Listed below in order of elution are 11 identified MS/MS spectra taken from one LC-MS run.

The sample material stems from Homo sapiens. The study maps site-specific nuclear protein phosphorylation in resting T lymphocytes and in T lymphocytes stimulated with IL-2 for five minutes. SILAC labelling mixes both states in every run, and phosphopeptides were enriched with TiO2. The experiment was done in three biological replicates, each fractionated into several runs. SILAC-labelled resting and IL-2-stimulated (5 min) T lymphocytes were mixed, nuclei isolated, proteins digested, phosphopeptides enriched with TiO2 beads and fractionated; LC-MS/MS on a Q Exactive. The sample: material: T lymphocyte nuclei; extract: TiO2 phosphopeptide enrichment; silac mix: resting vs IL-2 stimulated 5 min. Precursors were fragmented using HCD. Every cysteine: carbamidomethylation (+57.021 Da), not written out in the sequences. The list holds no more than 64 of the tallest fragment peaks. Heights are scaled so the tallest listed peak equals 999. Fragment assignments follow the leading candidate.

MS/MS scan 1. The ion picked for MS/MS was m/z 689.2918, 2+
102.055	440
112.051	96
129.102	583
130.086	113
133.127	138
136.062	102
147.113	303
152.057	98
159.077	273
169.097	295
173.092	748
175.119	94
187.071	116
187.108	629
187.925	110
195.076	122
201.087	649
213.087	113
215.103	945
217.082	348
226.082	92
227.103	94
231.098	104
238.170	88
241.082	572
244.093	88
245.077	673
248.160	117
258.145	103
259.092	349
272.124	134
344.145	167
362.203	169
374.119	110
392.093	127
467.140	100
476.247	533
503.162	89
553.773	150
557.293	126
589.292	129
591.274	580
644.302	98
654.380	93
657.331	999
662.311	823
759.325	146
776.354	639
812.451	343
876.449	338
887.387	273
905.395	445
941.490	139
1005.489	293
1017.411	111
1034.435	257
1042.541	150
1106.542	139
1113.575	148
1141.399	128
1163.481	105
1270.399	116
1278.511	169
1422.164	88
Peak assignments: 147.113 y1 | 248.160 y2 | 362.203 y3 | 476.247 y4 | 591.274 y5 | 662.311 y6 | 776.354 y7 | 905.395 y8 | 1034.435 y9 | 1163.481 y10 | 1278.511 y11 | 215.103 b2 | 344.145 b3 | 129.102 y1-H2O | 130.086 y1-NH3 | 644.302 y6-H2O | 759.325 y7-NH3 | 887.387 y8-H2O | 1017.411 y9-NH3 | 187.108 a2 | 374.119 int. DEE | 503.162 int. DEEE | 102.055 E immonium
Proposed peptide: VDEEENADNNTK [secure]
Observed mass: 1376.569 Da

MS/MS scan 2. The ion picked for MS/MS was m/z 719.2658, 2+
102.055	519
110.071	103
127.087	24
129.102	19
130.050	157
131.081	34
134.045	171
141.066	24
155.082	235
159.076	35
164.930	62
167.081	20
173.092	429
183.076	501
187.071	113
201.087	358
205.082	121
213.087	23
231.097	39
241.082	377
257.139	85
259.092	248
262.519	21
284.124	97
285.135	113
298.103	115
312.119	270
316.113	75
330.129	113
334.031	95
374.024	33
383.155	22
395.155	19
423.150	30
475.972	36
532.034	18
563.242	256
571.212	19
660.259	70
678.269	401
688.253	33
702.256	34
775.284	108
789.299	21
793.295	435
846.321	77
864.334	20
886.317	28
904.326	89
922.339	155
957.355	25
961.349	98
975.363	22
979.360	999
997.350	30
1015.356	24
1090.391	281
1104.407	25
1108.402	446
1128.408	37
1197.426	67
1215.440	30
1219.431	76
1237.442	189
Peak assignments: 134.045 y1 | 205.082 y2 | 563.242 y5 | 678.269 y6 | 793.295 y7 | 922.339 y8 | 979.360 y9 | 1108.402 y10 | 1237.442 y11 | 201.087 b2 | 330.129 b3 | 187.071 y2-H2O | 660.259 y6-H2O | 775.284 y7-H2O | 904.326 y8-H2O | 961.349 y9-H2O | 1090.391 y10-H2O | 1219.431 y11-H2O | 183.076 b2-H2O | 312.119 b3-H2O | 1128.408 b10-H2O | 1215.440 b11-H2O | 102.055 a1 | 173.092 a2 | 131.081 int. SA-CO | 141.066 int. SA-H2O | 159.076 int. SA | 231.097 int. EE-CO | 241.082 int. EE-H2O | 259.092 int. EE | 298.103 int. EEG-H2O | 316.113 int. EEG
Proposed peptide: EAEEGEDDRDSAN[+0.9840] [secure]
Observed mass: 1436.517 Da

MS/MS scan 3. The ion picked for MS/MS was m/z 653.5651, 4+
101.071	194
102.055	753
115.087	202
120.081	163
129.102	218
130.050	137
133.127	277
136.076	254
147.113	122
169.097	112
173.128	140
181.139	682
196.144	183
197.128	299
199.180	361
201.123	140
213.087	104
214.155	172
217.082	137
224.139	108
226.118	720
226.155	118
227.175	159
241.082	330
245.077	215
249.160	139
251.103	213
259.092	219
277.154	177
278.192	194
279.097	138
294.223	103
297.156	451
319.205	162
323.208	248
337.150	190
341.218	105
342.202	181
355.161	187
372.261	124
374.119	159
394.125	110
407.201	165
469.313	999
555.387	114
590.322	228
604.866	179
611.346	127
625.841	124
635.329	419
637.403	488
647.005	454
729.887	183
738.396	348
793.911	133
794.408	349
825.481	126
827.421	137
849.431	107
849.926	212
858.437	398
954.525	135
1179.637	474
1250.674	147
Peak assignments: 147.113 y1 | 372.261 y3 | 469.313 y4 | 637.403 y6 | 319.205 y6²⁺ | 825.481 y8 | 954.525 y9 | 1179.637 y11 | 590.322 y11²⁺ | 1250.674 y12 | 625.841 y12²⁺ | 738.396 y14²⁺ | 227.175 b2 | 342.202 b3 | 129.102 y1-H2O | 729.887 y14-NH3²⁺ | 793.911 y15-H2O²⁺ | 794.408 y15-NH3²⁺ | 858.437 y16-H2O²⁺ | 199.180 a2 | 297.156 int. PQA | 323.208 int. PPK | 337.150 int. EPQ-H2O | 355.161 int. EPQ | 374.119 int. DEE | 394.125 int. DYD | 101.071 Q immonium | 102.055 E immonium | 136.076 Y immonium
Proposed peptide: LLDYDEEEEPQAPQESTPAPPKK [secure]
Observed mass: 2610.231 Da

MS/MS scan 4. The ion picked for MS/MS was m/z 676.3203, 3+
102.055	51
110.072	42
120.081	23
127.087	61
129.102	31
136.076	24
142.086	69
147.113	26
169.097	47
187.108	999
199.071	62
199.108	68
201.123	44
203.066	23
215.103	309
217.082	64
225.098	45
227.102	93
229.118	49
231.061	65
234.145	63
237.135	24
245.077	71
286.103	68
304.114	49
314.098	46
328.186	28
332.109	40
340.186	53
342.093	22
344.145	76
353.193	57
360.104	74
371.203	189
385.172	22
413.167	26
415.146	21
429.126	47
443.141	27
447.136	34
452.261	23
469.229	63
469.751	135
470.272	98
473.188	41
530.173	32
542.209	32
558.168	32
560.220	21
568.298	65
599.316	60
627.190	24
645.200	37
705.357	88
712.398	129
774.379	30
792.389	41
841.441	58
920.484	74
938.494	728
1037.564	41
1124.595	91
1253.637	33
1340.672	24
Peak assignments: 147.113 y1 | 234.145 y2 | 371.203 y3 | 470.272 y4 | 599.316 y5 | 712.398 y6 | 841.441 y7 | 938.494 y8 | 469.751 y8²⁺ | 1037.564 y9 | 1124.595 y10 | 1253.637 y11 | 1340.672 y12 | 215.103 b2 | 328.186 b3 | 129.102 y1-H2O | 353.193 y3-H2O | 452.261 y4-H2O | 920.484 y8-H2O | 187.108 a2 | 199.071 int. ES-H2O | 199.108 int. PE-CO | 201.123 int. LD-CO | 203.066 int. DD-CO | 217.082 int. ES | 225.098 int. HS | 227.102 int. PE | 229.118 int. LD | 231.061 int. DD | 237.135 int. VH | 245.077 int. DE | 286.103 int. SES-H2O | 304.114 int. SES | 314.098 int. DES-H2O | 332.109 int. DES | 340.186 int. PEL | 342.093 int. DDE-H2O | 344.145 int. LDD | 360.104 int. DDE | 447.136 int. DDES | 469.229 int. PELE | 473.188 int. LDDE | 568.298 int. PELEV | 705.357 int. PELEVH | 102.055 E immonium | 110.072 H immonium
Proposed peptide: DVLDDESESVPELEVHSK [secure]
Observed mass: 2025.939 Da

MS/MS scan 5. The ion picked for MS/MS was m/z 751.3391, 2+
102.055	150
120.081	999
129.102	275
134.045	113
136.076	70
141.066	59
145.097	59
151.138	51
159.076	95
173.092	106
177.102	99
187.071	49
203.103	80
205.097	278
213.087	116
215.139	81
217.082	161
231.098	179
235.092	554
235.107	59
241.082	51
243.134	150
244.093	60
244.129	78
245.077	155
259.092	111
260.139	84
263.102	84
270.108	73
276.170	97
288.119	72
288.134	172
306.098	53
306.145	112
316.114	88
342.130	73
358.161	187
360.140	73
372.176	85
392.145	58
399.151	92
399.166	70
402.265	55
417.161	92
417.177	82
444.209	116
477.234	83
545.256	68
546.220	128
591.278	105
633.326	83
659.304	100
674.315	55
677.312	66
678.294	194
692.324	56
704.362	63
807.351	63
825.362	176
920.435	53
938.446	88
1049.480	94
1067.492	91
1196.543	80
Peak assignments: 134.045 y1 | 235.092 y2 | 678.294 y6 | 825.362 y7 | 938.446 y8 | 205.097 b2 | 306.145 b3 | 677.312 b6 | 1196.543 b10 | 217.082 y2-H2O | 288.119 y3-H2O | 417.161 y4-H2O | 807.351 y7-H2O | 920.435 y8-H2O | 288.134 b3-H2O | 417.177 b4-H2O | 546.220 b5-H2O | 659.304 b6-H2O | 177.102 a2 | 141.066 int. GT-H2O | 145.097 int. AT-CO | 159.076 int. GT | 173.092 int. AT | 203.103 int. TE-CO | 213.087 int. TE-H2O | 215.139 int. EL-CO | 231.098 int. TE | 241.082 int. EE-H2O | 243.134 int. EL | 244.129 int. KD | 245.077 int. DE | 259.092 int. EE | 276.170 int. FK | 316.114 int. DEA | 342.130 int. TEE-H2O | 360.140 int. TEE | 372.176 int. EEL | 444.209 int. KDEA | 102.055 E immonium | 120.081 F immonium
Proposed peptide: FGTEELFKDEATD [secure]
Observed mass: 1500.664 Da

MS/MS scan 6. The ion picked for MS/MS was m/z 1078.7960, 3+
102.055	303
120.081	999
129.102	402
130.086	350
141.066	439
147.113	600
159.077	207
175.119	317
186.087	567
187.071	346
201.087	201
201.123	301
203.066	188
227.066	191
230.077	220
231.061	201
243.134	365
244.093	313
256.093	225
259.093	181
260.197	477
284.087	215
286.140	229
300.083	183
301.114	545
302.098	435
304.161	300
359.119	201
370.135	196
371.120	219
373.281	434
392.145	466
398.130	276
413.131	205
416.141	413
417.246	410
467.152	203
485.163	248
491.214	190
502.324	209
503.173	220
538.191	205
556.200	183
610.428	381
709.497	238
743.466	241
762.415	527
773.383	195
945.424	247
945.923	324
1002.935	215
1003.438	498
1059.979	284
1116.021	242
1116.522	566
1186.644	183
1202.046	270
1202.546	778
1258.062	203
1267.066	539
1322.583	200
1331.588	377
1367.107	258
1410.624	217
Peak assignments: 147.113 y1 | 260.197 y2 | 373.281 y3 | 502.324 y4 | 743.466 y6 | 1186.644 y10 | 945.424 y16²⁺ | 1002.935 y17²⁺ | 1116.021 y19²⁺ | 1202.046 y21²⁺ | 186.087 b3 | 301.114 b4 | 416.141 b5 | 503.173 b6 | 129.102 y1-H2O | 130.086 y1-NH3 | 1258.062 y22-NH3²⁺ | 1322.583 y23-NH3²⁺ | 398.130 b5-H2O | 485.163 b6-H2O | 556.200 b7-H2O | 244.093 int. GAD | 286.140 int. GDL | 302.098 int. ADD | 359.119 int. DNE | 102.055 E immonium | 945.923 y16²⁺ iso1 | 1003.438 y17²⁺ iso1 | 1116.522 y19²⁺ iso1
Proposed peptide: GGADDSAEEGDLLDDDDNEDRGDDQLELIK [probable]
Observed mass: 3233.366 Da

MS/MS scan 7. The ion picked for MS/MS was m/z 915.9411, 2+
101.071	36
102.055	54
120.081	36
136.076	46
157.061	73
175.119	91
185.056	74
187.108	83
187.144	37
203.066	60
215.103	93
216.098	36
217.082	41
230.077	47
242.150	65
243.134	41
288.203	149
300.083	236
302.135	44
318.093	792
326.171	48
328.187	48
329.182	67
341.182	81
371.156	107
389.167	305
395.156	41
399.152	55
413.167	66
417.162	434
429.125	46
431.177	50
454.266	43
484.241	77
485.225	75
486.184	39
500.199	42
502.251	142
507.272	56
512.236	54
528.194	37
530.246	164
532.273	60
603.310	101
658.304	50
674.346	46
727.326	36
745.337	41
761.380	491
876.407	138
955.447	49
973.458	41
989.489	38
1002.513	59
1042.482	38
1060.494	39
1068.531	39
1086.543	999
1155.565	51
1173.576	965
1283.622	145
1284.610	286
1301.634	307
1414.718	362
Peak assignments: 532.273 y4 | 603.310 y5 | 674.346 y6 | 761.380 y7 | 876.407 y8 | 989.489 y9 | 1086.543 y10 | 1173.576 y11 | 1301.634 y12 | 1414.718 y13 | 203.066 b2 | 318.093 b3 | 417.162 b4 | 530.246 b5 | 658.304 b6 | 745.337 b7 | 243.134 y2-H2O | 1068.531 y10-H2O | 1155.565 y11-H2O | 1283.622 y12-H2O | 1284.610 y12-NH3 | 185.056 b2-H2O | 300.083 b3-H2O | 399.152 b4-H2O | 512.236 b5-H2O | 727.326 b7-H2O | 389.167 a4 | 502.251 a5 | 187.108 int. DV-CO | 215.103 int. DV | 216.098 int. QS | 242.150 int. LQ | 302.135 int. SDV | 326.171 int. PLD | 328.187 int. DVL | 329.182 int. LQS | 484.241 int. PLDSA | 101.071 Q immonium | 102.055 E immonium
Proposed peptide: N[+0.9840]SDVLQSPLDSAARDEL [secure]
Observed mass: 1829.868 Da

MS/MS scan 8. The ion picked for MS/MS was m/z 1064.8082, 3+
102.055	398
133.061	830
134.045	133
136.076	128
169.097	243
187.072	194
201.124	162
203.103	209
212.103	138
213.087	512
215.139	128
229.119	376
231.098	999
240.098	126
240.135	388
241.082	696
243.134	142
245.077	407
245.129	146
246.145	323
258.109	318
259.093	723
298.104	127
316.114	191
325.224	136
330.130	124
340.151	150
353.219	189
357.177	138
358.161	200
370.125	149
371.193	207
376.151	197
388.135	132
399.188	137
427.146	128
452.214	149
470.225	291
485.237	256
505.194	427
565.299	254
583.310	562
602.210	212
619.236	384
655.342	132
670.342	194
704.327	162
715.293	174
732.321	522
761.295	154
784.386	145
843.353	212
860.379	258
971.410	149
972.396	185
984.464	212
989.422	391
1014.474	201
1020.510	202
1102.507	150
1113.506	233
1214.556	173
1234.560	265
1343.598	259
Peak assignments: 133.061 y1 | 246.145 y2 | 1234.560 y10 | 231.098 b2 | 399.188 b4 | 470.225 b5 | 583.310 b6 | 670.342 b7 | 1014.474 b10 | 1214.556 b12 | 1343.598 b13 | 229.119 y2-NH3 | 357.177 y3-H2O | 358.161 y3-NH3 | 485.237 y4-H2O | 213.087 b2-H2O | 452.214 b5-H2O | 565.299 b6-H2O | 203.103 a2 | 371.193 a4 | 240.098 int. EGA-H2O | 240.135 int. PAA | 258.109 int. EGA | 298.104 int. EEG-H2O | 316.114 int. EEG | 330.130 int. EAE | 353.219 int. PAAL | 370.125 int. EEE-H2O | 376.151 int. PDY | 388.135 int. EEE | 505.194 int. PDYE | 619.236 int. PDYEN | 732.321 int. PDYENL | 102.055 E immonium | 136.076 Y immonium
Proposed peptide: TEPAALSSQEAEEVEEEGAPDYENLQELN selected as M+1 [probable]
Observed mass: 3191.403 Da (M+1 peak)

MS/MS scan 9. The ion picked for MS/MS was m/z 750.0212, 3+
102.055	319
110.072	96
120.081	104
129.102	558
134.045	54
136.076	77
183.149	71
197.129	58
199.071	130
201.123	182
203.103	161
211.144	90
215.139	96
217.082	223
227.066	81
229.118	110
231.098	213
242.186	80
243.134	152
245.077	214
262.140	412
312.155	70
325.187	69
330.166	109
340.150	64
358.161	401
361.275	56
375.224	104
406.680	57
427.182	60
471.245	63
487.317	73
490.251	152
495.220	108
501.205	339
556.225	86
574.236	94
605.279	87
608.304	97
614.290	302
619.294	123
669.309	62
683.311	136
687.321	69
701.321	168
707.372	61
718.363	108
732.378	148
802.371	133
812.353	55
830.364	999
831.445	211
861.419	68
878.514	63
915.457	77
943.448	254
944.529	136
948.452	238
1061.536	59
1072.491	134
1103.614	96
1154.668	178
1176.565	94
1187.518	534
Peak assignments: 134.045 y1 | 262.140 y2 | 375.224 y3 | 490.251 y4 | 619.294 y5 | 732.378 y6 | 861.419 y7 | 948.452 y8 | 1061.536 y9 | 1176.565 y10 | 501.205 b4 | 614.290 b5 | 701.321 b6 | 830.364 b7 | 943.448 b8 | 1072.491 b9 | 1187.518 b10 | 683.311 b6-H2O | 812.353 b7-H2O | 406.680 b7-H2O²⁺ | 802.371 a7 | 915.457 a8 | 199.071 int. SE-H2O | 201.123 int. IS | 215.139 int. EL-CO | 217.082 int. SE | 227.066 int. ED-H2O | 229.118 int. DI | 242.186 int. LK | 243.134 int. EL | 245.077 int. ED | 312.155 int. ISE-H2O | 330.166 int. ISE | 340.150 int. LED-H2O | 358.161 int. LED | 471.245 int. LEDL | 102.055 E immonium
Proposed peptide: RNDDISELEDLSELEDLKD [secure]
Observed mass: 2247.042 Da

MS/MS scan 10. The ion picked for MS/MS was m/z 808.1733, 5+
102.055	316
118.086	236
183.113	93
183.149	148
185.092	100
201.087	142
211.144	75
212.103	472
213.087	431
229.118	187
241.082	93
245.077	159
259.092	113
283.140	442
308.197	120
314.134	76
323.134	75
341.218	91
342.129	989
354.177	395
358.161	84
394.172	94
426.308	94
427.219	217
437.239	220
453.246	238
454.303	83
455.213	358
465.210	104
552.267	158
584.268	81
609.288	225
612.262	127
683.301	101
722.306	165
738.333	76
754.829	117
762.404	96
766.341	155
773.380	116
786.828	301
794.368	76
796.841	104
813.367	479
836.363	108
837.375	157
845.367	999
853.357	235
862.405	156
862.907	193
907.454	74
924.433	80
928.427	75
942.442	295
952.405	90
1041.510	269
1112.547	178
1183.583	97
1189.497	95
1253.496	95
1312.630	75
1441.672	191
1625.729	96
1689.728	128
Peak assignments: 118.086 y1 | 766.341 y6 | 837.375 y7 | 952.405 y8 | 1253.496 y11 | 796.841 y14²⁺ | 1689.728 y15 | 845.367 y15²⁺ | 341.218 b4 | 454.303 b5 | 942.442 b9 | 1041.510 b10 | 1112.547 b11 | 1183.583 b12 | 1312.630 b13 | 1441.672 b14 | 229.118 y2-H2O | 358.161 y3-H2O | 773.380 y7-CH4SO | 1189.497 y11-CH4SO | 1625.729 y15-CH4SO | 813.367 y15-CH4SO²⁺ | 836.363 y15-H2O²⁺ | 924.433 b9-H2O | 426.308 a5 | 283.140 int. PNA | 308.197 int. IPP | 342.129 int. PDE | 354.177 int. PNAA | 437.239 int. EIPP | 453.246 int. PNAAV | 455.213 int. PDEI | 552.267 int. PDEIP | 609.288 int. PPLEGD | 102.055 E immonium
Proposed peptide: LGLGIDEDEVAAEEPNAAVPDEIPPLEGDEDASRM[+15.9949]EEV [probable]
Observed mass: 4035.830 Da

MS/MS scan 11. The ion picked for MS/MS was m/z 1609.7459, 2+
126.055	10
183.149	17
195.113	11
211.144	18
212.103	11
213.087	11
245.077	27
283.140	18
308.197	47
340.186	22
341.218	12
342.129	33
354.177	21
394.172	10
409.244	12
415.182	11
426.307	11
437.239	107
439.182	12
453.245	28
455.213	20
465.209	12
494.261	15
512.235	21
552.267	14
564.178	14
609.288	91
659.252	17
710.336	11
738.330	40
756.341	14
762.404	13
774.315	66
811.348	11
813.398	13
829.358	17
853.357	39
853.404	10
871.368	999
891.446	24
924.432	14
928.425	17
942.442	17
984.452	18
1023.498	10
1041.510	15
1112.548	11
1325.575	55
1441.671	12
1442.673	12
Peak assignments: 564.178 y5 | 774.315 y7 | 871.368 y8 | 984.452 y9 | 1325.575 y12 | 341.218 b4 | 813.398 b8 | 942.442 b9 | 1041.510 b10 | 1112.548 b11 | 1441.671 b14 | 245.077 y2-H2O | 659.252 y6-H2O | 853.357 y8-H2O | 924.432 b9-H2O | 1023.498 b10-H2O | 183.149 int. IP-CO | 195.113 int. PP | 211.144 int. IP | 212.103 int. PN | 213.087 int. PD | 283.140 int. PNA | 308.197 int. IPP | 340.186 int. EIP | 342.129 int. PDE | 354.177 int. PNAA | 415.182 int. GIDE | 437.239 int. EIPP | 453.245 int. PNAAV | 455.213 int. PDEI | 494.261 int. PPLEG | 512.235 int. PLEGD | 552.267 int. PDEIP | 609.288 int. PPLEGD | 1442.673 b14 iso1
Proposed peptide: LGLGIDEDEVAAEEPNAAVPDEIPPLEGDED [probable]
Observed mass: 3217.477 Da